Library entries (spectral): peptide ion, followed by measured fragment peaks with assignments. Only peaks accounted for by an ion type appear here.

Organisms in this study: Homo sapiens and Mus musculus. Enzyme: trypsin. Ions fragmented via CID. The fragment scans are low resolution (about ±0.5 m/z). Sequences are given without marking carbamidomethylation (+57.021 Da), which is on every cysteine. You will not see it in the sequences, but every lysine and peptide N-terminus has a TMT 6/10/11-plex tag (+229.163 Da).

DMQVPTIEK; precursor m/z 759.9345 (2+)
```text
(345.17, 0.08) b1
(376.24, 0.11) y1
(505.18, 0.09) y2
(604.13, 0.37) b3
(605.18, 0.10) b3 M+1
(675.20, 0.09) a4
(703.30, 0.56) b4
(704.22, 0.16) b4 M+1
(719.47, 0.04) y4
(816.71, 1.00) y5
(915.32, 0.11) y6
(916.46, 0.05) y6 M+1
(1143.41, 0.06) b8
(1174.50, 0.09) y8
```
Certainty: 99%